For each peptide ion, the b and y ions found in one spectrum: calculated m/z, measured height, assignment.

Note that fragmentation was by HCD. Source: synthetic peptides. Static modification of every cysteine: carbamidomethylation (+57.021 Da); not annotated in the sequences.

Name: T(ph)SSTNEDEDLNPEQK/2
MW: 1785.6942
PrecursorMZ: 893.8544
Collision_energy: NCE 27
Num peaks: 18
147.113 5 y1
269.053 3 b2
275.171 13 y2
356.085 2 b3
404.214 3 y3
501.267 100 y4
615.310 28 y5
716.315 9 y12^2+
728.394 15 y6
759.831 4 y13^2+
843.421 16 y7
972.463 14 y8
1087.490 29 y9
1216.533 15 y10
1286.442 2 b11
1330.576 15 y11
1431.623 15 y12
1518.655 3 y13

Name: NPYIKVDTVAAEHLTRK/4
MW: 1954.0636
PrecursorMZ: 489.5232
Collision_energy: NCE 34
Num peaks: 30
147.113 18 y1
212.103 3 b2
259.176 1 y4^2+
303.214 3 y2
309.179 1 y8^3+
327.706 26 y5^2+
375.166 3 b3
392.227 9 y6^2+
404.262 17 y3
427.746 22 y7^2+
447.249 3 y12^3+
463.264 100 y8^2+
488.250 1 b4
489.947 17 y13^3+
512.799 23 y9^2+
517.346 24 y4
527.642 8 y14^3+
563.322 19 y10^2+
581.997 11 y15^3+
614.348 6 y16^3+
620.836 21 y11^2+
654.405 16 y5
670.370 18 y12^2+
734.418 12 y13^2+
783.447 6 y6
790.960 2 y14^2+
854.484 6 y7
925.521 8 y8
1024.590 2 y9
1240.664 1 y11

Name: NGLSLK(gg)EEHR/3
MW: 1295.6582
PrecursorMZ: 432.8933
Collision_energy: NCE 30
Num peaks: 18
156.593 2 y2^2+
172.072 26 b2
175.119 30 y1
221.114 2 y3^2+
285.156 13 b3
312.178 36 y2
372.188 3 b4
406.704 40 y5^2+
441.220 24 y3
463.246 29 y6^2+
493.251 5 b8^2+
506.762 100 y7^2+
563.304 21 y8^2+
570.263 72 y4
591.815 42 y9^2+
812.401 40 y5
925.485 6 y6
1012.517 11 y7

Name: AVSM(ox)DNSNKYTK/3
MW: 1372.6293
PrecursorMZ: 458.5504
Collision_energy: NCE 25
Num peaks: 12
147.113 3 y1
171.113 12 b2
248.160 3 y2
411.224 2 y3
427.722 2 y7^2+
485.235 4 y8^2+
558.753 4 y9^2+
602.269 100 y10^2+
614.269 2 b11^2+
651.803 5 y11^2+
854.437 2 y7
969.464 4 y8

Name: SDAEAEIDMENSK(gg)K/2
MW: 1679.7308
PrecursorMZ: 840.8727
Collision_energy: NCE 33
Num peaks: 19
147.113 4 y1
203.066 38 b2
274.103 55 b3
389.251 21 y2
403.146 36 b4
474.183 18 b5
476.283 25 y3
539.763 2 y8^2+
590.326 30 y4
603.226 21 b6
716.310 3 b7
719.368 22 y5
850.409 43 y6
965.436 100 y7
1078.520 66 y8
1207.562 49 y9
1278.599 51 y10
1407.642 7 y11
1478.679 2 y12

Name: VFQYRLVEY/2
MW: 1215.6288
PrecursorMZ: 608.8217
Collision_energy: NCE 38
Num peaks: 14
182.081 46 y1
247.144 16 b2
311.124 3 y2
347.687 5 b5^2+
375.203 9 b3
538.266 2 b4
679.377 23 y5
694.367 40 b5
807.451 44 b6
842.441 55 y6
906.520 15 b7
970.499 100 y7
1035.562 14 b8
1117.568 34 y8

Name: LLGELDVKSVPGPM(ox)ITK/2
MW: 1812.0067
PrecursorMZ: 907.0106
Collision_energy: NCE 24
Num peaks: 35
147.113 3 y1
227.175 7 b2
248.160 8 y2
284.197 3 b3
361.245 4 y3
413.239 14 b4
526.324 5 b5
586.839 1 y11^2+
605.333 5 y5
641.350 19 b6
644.352 3 y12^2+
662.354 4 y6
700.895 10 y13^2+
726.892 5 b14^2+
740.419 19 b7
759.407 100 y7
765.416 4 y14^2+
783.434 3 b15^2+
793.927 28 y15^2+
833.958 5 b16^2+
850.469 7 y16^2+
858.475 13 y8
868.514 12 b8
945.507 31 y9
955.546 12 b9
1054.614 48 b10
1073.602 27 y10
1151.667 1 b11
1172.671 16 y11
1208.688 3 b12
1287.698 11 y12
1400.782 4 y13
1452.777 2 b14
1565.861 3 b15
1586.846 2 y15

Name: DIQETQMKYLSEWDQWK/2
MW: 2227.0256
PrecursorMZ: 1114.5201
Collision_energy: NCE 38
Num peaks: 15
147.113 59 y1
229.118 78 b2
333.192 94 y2
357.177 100 b3
461.251 23 y3
486.219 61 b4
569.266 20 b9^2+
576.278 56 y4
587.267 17 b5
762.357 27 y5
891.400 23 y6
978.432 54 y7
1091.516 29 y8
1137.525 22 b9
1254.579 27 y9

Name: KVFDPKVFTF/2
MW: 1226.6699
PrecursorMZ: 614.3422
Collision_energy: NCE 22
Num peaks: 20
166.086 13 y1
228.171 21 b2
267.134 30 y2
358.211 1 b6^2+
375.239 12 b3
414.202 10 y3
481.279 8 b8^2+
490.266 88 b4
513.271 2 y4
531.803 38 b9^2+
587.319 6 b5
641.366 2 y5
715.414 5 b6
738.419 100 y6
814.482 16 b7
853.445 11 y7
961.551 21 b8
1000.514 57 y8
1062.598 6 b9
1099.582 31 y9

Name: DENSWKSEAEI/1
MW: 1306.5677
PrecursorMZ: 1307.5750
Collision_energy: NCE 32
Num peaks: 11
245.077 37 b2
359.120 44 b3
446.152 100 b4
632.231 19 b5
676.351 81 y6
760.326 7 b6
847.358 45 b7
862.430 18 y7
976.401 28 b8
1047.438 24 b9
1176.480 12 b10

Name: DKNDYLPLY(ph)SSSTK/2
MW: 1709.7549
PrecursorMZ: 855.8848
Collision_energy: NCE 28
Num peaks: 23
147.113 3 y1
244.129 7 b2
248.160 3 y2
335.193 3 y3
358.172 5 b3
422.225 2 y4
473.199 12 b4
509.257 7 y5
636.262 9 b5
645.276 3 b10^2+
732.308 7 b12^2+
749.346 26 b6
752.286 6 y6
798.371 7 y13^2+
846.399 2 b7
865.370 2 y7
959.483 2 b8
962.423 100 y8
1075.507 24 y9
1202.513 2 b9
1238.570 11 y10
1353.597 8 y11
1467.640 10 y12